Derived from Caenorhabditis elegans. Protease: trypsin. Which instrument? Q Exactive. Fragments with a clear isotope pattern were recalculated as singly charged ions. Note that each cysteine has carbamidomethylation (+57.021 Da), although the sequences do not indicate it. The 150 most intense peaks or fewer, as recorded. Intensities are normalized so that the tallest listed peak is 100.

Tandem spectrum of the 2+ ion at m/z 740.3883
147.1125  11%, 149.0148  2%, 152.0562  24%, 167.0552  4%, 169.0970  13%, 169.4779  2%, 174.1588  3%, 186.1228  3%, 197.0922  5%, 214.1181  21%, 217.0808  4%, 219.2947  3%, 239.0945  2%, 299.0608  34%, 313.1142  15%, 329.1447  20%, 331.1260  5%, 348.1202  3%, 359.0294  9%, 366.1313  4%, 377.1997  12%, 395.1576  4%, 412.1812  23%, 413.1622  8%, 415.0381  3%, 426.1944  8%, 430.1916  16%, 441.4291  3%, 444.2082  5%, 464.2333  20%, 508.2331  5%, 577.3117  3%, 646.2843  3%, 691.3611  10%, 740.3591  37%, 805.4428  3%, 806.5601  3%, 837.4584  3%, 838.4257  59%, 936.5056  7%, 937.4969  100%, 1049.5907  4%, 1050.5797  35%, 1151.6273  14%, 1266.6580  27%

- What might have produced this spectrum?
  VNDTIVFNISTQ[Deamidated]K [95%]

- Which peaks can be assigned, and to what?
  147.1125 y_1 | 377.1997 y_3 | 464.2333 y_4 | 577.3117 y_5 | 691.3611 y_6 | 838.4257 y_7 | 937.4969 y_8 | 1050.5797 y_9 | 1151.6273 y_10 | 1266.6580 y_11 | 214.1181 b_2 | 329.1447 b_3 | 430.1916 b_4 | 197.0922 b_2-NH3 | 412.1812 b_4-H2O | 413.1622 b_4-NH3 | 186.1228 a_2 | 217.0808 int DT | 313.1142 int NDT-H2O | 331.1260 int NDT | 444.2082 int NDTI

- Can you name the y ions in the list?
  y1, y3, y4, y5, y6, y7, y8, y9, y10 and y11.

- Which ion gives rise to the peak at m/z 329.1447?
  m/z 329.1447 corresponds to b_3, i.e. the first 3 residues (VND), charge 1+.

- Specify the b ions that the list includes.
  b2, b3 and b4.